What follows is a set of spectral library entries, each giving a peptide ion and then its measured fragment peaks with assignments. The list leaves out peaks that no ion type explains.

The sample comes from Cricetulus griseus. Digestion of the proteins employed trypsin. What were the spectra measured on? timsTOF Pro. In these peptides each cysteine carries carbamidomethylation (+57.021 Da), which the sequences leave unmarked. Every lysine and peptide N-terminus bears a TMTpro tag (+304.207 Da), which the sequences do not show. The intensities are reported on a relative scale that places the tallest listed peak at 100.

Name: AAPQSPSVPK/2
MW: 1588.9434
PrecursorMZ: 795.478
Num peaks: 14
376.257 3 b1
419.293 1 a2
447.290 9 b2
548.371 16 y2
647.434 1 y3
672.403 2 b4
759.431 4 b5
831.525 4 y5
918.552 2 y6
943.522 2 b7
1042.584 4 b8
1143.669 6 y8
1214.719 1 y9
1589.944 100 parent
Reliability: secure, 99%

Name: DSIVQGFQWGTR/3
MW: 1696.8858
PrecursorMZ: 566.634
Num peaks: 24
120.082 100 imm(F)
158.094 15 y1-NH3
258.157 1 y2-H2O
420.241 14 b1
479.277 10 a2
489.263 5 b2-H2O
501.253 2 y4-H2O
502.245 4 y4-NH3
507.274 50 b2
519.268 12 y4
592.362 23 a3
602.346 5 b3-H2O
620.355 33 b3
629.319 2 y5-H2O
630.291 9 y5-NH3
647.324 7 y5
691.431 2 a4
719.425 8 b4
777.374 2 y6-NH3
794.393 6 y6
851.414 25 y7
904.506 3 b6
962.450 12 y8-NH3
979.477 9 y8
Reliability: secure, 99%

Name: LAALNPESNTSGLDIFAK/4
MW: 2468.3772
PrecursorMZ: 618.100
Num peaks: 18
120.082 100 imm(F)
299.168 8 ALN internal
314.136 6 PES internal
390.303 7 a1
418.299 23 b1
451.319 29 y1
461.336 4 a2
489.333 40 b2
522.354 56 y2
532.376 9 a3
560.371 69 b3
669.421 44 y3
673.453 88 b4
782.511 5 y4
787.496 78 b5
897.548 5 y5
1013.595 5 b7
1067.643 4 y7
Reliability: secure, 99%